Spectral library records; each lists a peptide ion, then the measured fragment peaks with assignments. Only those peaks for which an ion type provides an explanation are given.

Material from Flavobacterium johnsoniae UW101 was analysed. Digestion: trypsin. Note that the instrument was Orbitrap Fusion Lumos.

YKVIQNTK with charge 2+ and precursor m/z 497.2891
```
moz 129.102 height 999 annotation y1-H2O
moz 130.086 height 51 annotation y1-NH3
moz 136.075 height 187 annotation immonium Y
moz 147.112 height 66 annotation y1
moz 243.108 height 25 annotation int QN
moz 248.160 height 56 annotation y2
moz 275.138 height 65 annotation b2-NH3
moz 292.165 height 165 annotation b2
moz 341.217 height 36 annotation int VIQ
moz 362.202 height 104 annotation y3
moz 391.234 height 75 annotation b3
moz 407.245 height 43 annotation y7-NH3^2
moz 415.758 height 107 annotation y7^2
moz 455.259 height 28 annotation int VIQN
moz 472.250 height 75 annotation y4-H2O
moz 473.234 height 81 annotation y4-NH3
moz 490.262 height 127 annotation y4
moz 586.319 height 27 annotation y5-NH3
moz 603.345 height 290 annotation y5
moz 684.403 height 37 annotation y6-H2O
moz 702.412 height 711 annotation y6
moz 830.502 height 34 annotation y7
```
Assignment confidence: 99%